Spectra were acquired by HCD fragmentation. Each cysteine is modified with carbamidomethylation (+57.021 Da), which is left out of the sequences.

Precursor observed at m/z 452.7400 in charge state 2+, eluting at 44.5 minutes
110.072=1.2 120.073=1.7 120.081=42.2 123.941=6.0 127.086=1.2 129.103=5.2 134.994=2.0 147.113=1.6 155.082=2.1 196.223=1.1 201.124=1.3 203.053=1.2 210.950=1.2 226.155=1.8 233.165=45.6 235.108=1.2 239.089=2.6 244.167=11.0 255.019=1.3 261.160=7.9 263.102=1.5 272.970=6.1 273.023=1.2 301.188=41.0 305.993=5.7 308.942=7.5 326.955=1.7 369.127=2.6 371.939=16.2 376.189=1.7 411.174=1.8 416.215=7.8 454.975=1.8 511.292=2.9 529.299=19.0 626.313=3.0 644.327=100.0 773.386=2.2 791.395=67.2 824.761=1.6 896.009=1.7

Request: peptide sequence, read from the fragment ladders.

Since the precursor at m/z 452.7400 has charge 2+, its neutral mass is 903.465 Da.

y fragments, read from the C-terminus, starting with one water and one proton (19.018):
y1 147.113: +128.095 = K
y2 244.167: +97.054 = P
y3 301.188: +57.021 = G
y4 416.215: +115.027 = D
y5 529.299: +113.084 = L/I
y6 644.327: +115.028 = D
y7 791.395: +147.068 = F
The whole peptide (MH+) lies 113.08 above the last y ion, matching L/I

Take a proton (1.007) as the start and read the b series from the N-terminus:
b2 261.160: +260.153 = a gap consistent with F + L/I
b3 376.189: +115.029 = D

Match = LFDLDGPK, mass (calc.) = 903.470 Da. The mass differences alone cannot distinguish L from I.

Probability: 90%
Ions assigned:
mz,ion
120.081,imm(F)
127.086,internal GP-CO
129.103,y1-H2O
147.113,y1
155.082,internal GP
226.155,y2-H2O
233.165,a2
235.108,internal FD-CO
244.167,y2
261.160,b2
263.102,internal FD
301.188,y3
376.189,b3
416.215,y4
511.292,y5-H2O
529.299,y5
626.313,y6-H2O
644.327,y6
773.386,y7-H2O
791.395,y7